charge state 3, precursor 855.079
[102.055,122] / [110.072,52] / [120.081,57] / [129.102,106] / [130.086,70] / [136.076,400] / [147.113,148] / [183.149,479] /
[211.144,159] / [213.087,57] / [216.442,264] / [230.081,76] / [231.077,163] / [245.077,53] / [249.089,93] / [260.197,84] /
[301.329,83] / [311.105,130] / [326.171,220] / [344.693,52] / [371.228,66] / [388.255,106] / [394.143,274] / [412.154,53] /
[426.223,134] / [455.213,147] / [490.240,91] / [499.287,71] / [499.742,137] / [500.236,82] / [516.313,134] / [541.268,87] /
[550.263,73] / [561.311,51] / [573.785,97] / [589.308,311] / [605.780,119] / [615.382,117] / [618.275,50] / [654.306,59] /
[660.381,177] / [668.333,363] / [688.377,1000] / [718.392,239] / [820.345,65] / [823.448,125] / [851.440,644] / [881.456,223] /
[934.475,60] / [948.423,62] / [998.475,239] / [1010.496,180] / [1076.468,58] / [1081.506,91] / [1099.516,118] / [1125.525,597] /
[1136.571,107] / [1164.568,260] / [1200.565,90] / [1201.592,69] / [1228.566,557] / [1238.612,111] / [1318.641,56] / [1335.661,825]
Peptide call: RGFEVVYM[Oxidation]TEPIDEYCVQQLK (0.99)
Modifications: oxidation on M8 | Bonds covered: 17 of 20 | Taxon: Mus musculus | Measured neutral mass: 2562.215 Da | Order not shown by the fragments: R1-E4
Peak annotations:
102.055	E immonium
120.081	F immonium
129.102	y1-H2O
130.086	y1-NH3
136.076	Y immonium
147.113	y1
183.149	int PI-CO
211.144	int PI
245.077	int DE
249.089	int M[Oxidation]T
260.197	y2
311.105	int YM[Oxidation]
326.171	int PID
344.693	b6++
371.228	y3-NH3
388.255	y3
394.143	int YM[Oxidation]T-H2O
412.154	int YM[Oxidation]T
426.223	b7++
455.213	int EPID
490.240	b4
499.287	y4-NH3
499.742	b8++
516.313	y4
550.263	b9++
561.311	a5
589.308	b5
605.780	b10-H2O++
615.382	y5
618.275	int PIDEY
654.306	b11-H2O++
660.381	a6
668.333	y11++
688.377	b6
718.392	y6
823.448	a7
851.440	b7
881.456	y7
934.475	b8-CH4SO
998.475	b8
1010.496	y8
1081.506	b9-H2O
1099.516	b9
1125.525	y9
1164.568	b10-CH4SO
1200.565	a10
1228.566	b10
1238.612	y10
1318.641	y11-NH3
1335.661	y11

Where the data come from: organism=Mus musculus. Sample conditions: strain: C57BL/10J; extract: SDS lysate, MED FASP LysC and trypsin digest. Proteins were subjected to digestion with trypsin. Instrument: Q Exactive HF; fragmentation: HCD.